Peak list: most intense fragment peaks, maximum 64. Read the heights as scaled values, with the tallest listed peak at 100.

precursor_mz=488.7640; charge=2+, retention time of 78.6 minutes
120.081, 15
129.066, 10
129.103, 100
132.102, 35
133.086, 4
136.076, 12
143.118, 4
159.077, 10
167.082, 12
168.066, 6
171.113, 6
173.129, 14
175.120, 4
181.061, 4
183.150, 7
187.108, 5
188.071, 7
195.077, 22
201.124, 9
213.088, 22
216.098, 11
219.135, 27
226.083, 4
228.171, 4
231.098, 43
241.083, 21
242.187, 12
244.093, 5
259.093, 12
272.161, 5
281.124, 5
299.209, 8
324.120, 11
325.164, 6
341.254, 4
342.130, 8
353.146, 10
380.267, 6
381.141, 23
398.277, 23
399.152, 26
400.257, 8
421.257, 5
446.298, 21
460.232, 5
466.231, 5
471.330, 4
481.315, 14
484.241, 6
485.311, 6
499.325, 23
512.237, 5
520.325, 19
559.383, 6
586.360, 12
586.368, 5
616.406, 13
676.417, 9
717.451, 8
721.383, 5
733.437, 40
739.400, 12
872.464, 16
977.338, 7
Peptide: NEGGVVVRF [0.90]
Molecular formula: C43H69N13O13 | Intensity explained: 13% | Cleavages seen: 4 of 8 | Protein match: Transmembrane protein 200A (TMEM200A, Q86VY9) | Position in protein: 107-115 | Order taken from the database: N1-E2, G4-V5, V7-F9
Assignments:
120.081, 15 F immonium
129.066, 10 ?
129.103, 100 ?
132.102, 35 ?
133.086, 4 ?
136.076, 12 ?
143.118, 4 ?
159.077, 10 ?
167.082, 12 ?
168.066, 6 ?
171.113, 6 ?
173.129, 14 ?
175.120, 4 ?
181.061, 4 ?
183.150, 7 ?
187.108, 5 ?
188.071, 7 ?
195.077, 22 ?
201.124, 9 ?
213.088, 22 ?
216.098, 11 a2
219.135, 27 ?
226.083, 4 b2-H2O
228.171, 4 ?
231.098, 43 ?
241.083, 21 ?
242.187, 12 ?
244.093, 5 b2
259.093, 12 ?
272.161, 5 ?
281.124, 5 ?
299.209, 8 ?
324.120, 11 ?
325.164, 6 ?
341.254, 4 ?
342.130, 8 ?
353.146, 10 ?
380.267, 6 ?
381.141, 23 ?
398.277, 23 ?
399.152, 26 ?
400.257, 8 ?
421.257, 5 y3
446.298, 21 ?
460.232, 5 ?
466.231, 5 ?
471.330, 4 ?
481.315, 14 ?
484.241, 6 ?
485.311, 6 ?
499.325, 23 ?
512.237, 5 ?
520.325, 19 y4
559.383, 6 ?
586.360, 12 ?
586.368, 5 ?
616.406, 13 ?
676.417, 9 y6
717.451, 8 ?
721.383, 5 ?
733.437, 40 y7
739.400, 12 ?
872.464, 16 ?
977.338, 7 ?

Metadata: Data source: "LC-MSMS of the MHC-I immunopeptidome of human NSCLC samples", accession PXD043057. Taxon: Homo sapiens. Sample details: material: lung tumor tissue; clinical group: non-small cell lung carcinoma; extract: MHC class I immunoprecipitation (W6/32), eluted peptides. There was no protease digestion in this experiment. MS used: orbitrap.